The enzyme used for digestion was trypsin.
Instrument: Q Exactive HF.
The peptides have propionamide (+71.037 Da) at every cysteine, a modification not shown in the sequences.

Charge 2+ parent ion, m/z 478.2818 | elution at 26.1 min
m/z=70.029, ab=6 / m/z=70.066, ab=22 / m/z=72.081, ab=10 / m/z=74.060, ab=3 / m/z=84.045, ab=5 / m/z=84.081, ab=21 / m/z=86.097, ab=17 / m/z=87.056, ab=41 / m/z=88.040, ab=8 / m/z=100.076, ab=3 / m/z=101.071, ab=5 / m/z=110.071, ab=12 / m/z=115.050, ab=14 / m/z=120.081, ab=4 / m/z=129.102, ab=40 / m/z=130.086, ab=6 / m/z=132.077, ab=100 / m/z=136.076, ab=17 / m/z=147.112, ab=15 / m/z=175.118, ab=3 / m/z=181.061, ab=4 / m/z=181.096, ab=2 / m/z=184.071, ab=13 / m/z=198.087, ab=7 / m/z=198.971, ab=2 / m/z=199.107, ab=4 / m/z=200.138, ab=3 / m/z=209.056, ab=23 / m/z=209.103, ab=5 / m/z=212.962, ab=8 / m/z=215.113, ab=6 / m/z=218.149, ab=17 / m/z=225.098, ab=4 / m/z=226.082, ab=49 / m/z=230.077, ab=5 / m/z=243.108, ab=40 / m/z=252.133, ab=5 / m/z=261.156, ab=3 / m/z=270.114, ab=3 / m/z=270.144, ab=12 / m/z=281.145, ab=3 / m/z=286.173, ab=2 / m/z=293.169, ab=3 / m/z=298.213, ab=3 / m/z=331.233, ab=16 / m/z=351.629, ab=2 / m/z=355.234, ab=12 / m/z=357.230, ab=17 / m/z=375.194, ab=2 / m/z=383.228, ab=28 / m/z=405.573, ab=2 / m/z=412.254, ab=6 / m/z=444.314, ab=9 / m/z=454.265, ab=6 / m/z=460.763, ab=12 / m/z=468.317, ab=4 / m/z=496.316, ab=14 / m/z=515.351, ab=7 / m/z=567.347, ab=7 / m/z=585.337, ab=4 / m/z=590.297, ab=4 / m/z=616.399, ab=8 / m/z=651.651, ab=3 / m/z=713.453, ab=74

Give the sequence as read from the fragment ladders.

A neutral mass of 954.549 Da follows from the precursor at m/z 478.2818 with charge 2+.

Series: y; read from: C-terminus; start: water plus a proton (19.018):
y1 147.112: +128.094 = K
y2 218.149: +71.037 = A
y3 331.233: +113.084 = L/I
y4 444.314: +113.081 = L/I
y5 515.351: +71.037 = A
y6 616.399: +101.048 = T
y7 713.453: +97.054 = P
From the last y ion to the whole peptide (MH+): 242.10 = a gap that fits N + Q (order open)

Together the steps give [gap 242.10]PTALLAK, with each open stretch written as its mass. L stands for leucine or isoleucine, which have the same mass.

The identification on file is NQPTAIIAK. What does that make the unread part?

242.10: NQ, 242.102 by calculation
Whole peptide: calculated 954.550 Da, measured 954.549.

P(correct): 0.99
Peak assignments:
| m/z | ion |
|---|---|
| 713.453 | y7 |
| 226.082 | b2-17 |
| 87.056 | a1 |
| 129.102 | y1-18 |
| 243.108 | b2 |
| 383.228 | int. PTAI |
| 70.066 | imm. P |
| 84.081 | imm. K-17 |
| 218.149 | y2 |
| 86.097 | imm. L/I |
| 357.230 | y7^2 |
| 331.233 | y3 |
| 147.112 | y1 |
| 270.144 | int. PTA |
| 444.314 | y4 |
| 616.399 | y6 |
| 515.351 | y5 |
| 567.347 | int. PTAIIA |
| 412.254 | y8-18^2 |
| 215.113 | a2 |
| 130.086 | y1-17 |
| 101.071 | imm. Q |
| 252.133 | int. PTA-18 |
| 84.045 | imm. Q-17 |
| 199.107 | int. PT |
| 225.098 | b2-18 |
| 200.138 | y2-18 |
| 74.060 | imm. T |
| 298.213 | int. AII |
| 286.173 | int. TAI |
| 181.096 | int. PT-18 |